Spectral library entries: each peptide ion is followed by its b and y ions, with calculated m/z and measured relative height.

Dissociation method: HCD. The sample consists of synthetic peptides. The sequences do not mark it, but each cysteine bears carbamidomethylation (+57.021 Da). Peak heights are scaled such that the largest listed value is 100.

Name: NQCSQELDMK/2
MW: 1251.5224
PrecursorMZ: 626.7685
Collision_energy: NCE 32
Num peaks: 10
147.113 40 y1
243.109 48 b2
278.153 68 y2
393.180 35 y3
403.139 11 b3
506.264 20 y4
635.307 28 y5
763.365 9 y6
850.398 77 y7
1010.428 100 y8

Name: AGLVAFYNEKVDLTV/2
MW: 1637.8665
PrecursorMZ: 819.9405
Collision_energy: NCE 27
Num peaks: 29
118.086 4 y1
219.134 64 y2
242.150 100 b3
332.218 3 y3
341.218 53 b4
412.255 44 b5
447.245 2 y4
546.313 1 y5
547.287 2 b10++
559.324 23 b6
614.316 1 y10++
654.335 19 b12++
674.408 9 y6
699.369 9 y12++
710.877 4 b13++
722.387 9 b7
761.401 7 b14++
803.451 9 y7
836.430 2 b8
917.494 23 y8
965.473 5 b9
1080.557 58 y9
1093.568 4 b10
1192.636 9 b11
1227.626 45 y10
1298.663 49 y11
1307.663 20 b12
1397.731 5 y12
1420.747 19 b13

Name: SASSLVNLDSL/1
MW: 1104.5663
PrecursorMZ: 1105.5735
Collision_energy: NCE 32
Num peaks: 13
159.076 15 b2
219.134 7 y2
246.108 20 b3
333.140 33 b4
334.161 11 y3
446.225 100 b5
447.245 7 y4
545.293 49 b6
561.288 16 y5
659.336 25 b7
660.356 7 y6
772.420 62 b8
887.447 5 b9

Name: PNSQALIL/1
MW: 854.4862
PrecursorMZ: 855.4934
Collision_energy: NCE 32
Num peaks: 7
212.103 43 b2
245.186 4 y2
299.135 36 b3
427.194 53 b4
498.231 100 b5
611.315 95 b6
724.399 27 b7

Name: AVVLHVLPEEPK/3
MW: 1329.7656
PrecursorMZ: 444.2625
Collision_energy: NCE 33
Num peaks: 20
147.113 10 y1
171.113 28 b2
244.166 100 y2
270.181 4 b3
300.155 6 y5++
373.208 8 y3
383.265 1 b4
474.761 82 y8++
502.251 5 y4
520.324 12 b5
531.303 13 y9++
580.837 13 y10++
599.304 79 y5
619.393 9 b6
630.372 4 y11++
712.388 49 y6
732.477 2 b7
811.456 37 y7
948.515 13 y8
1061.599 2 y9